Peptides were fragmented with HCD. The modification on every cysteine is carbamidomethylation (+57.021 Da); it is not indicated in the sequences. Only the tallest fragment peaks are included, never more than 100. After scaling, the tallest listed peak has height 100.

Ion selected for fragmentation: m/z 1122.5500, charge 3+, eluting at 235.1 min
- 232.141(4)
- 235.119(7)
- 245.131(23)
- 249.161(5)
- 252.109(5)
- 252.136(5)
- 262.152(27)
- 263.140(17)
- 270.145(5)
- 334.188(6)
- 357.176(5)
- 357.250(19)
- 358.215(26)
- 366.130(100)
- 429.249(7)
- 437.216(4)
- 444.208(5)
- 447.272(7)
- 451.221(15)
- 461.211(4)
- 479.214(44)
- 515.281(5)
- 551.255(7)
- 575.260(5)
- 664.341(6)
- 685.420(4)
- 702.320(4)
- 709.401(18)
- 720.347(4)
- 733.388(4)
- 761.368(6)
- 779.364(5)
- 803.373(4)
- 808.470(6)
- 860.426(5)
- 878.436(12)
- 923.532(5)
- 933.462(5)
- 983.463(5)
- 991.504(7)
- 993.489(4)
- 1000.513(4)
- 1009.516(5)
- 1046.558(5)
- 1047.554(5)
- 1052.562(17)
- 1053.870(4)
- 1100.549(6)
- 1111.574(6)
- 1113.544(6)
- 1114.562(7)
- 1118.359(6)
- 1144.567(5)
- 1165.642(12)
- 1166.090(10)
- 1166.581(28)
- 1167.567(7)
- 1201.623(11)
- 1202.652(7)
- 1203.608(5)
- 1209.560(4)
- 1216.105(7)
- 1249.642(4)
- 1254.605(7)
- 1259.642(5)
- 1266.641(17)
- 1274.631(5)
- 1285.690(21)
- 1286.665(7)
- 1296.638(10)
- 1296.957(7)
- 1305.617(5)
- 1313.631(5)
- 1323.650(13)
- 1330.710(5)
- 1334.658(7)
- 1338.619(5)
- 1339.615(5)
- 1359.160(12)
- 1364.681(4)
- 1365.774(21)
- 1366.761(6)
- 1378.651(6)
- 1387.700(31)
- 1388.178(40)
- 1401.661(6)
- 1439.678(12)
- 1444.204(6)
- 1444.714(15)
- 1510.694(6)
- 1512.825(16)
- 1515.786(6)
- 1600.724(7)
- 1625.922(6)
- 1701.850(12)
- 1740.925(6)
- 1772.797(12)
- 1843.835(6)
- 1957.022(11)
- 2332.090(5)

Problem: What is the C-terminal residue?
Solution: K = lysine.

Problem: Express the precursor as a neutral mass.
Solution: It comes to 3364.628 Da, via (m/z − 1.00728) × 3.

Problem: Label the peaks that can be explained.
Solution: 357.250 [y3]; 685.420 [y6]; 923.532 [y8]; 1052.562 [y9]; 1165.642 [y10]; 1365.774 [y12]; 1512.825 [y13]; 1625.922 [y14]; 1740.925 [y15]; 1957.022 [y17]; 1100.549 [y19 2+]; 1166.090 [y20 2+]; 1323.650 [y23 2+]; 1359.160 [y24 2+]; 1387.700 [y25 2+]; 1444.204 [y26 2+]; 366.130 [b3]; 479.214 [b4]; 720.347 [b7]; 1378.651 [y25-H2O 2+]; 461.211 [b4-H2O]; 451.221 [a4]; 357.176 [int(IGAD)]; 1444.714 [y26 2+ M+1]

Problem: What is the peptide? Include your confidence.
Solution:
* SDYIIGADTVMNESEDLFSLIETHEAKPLK (confidence 0.99)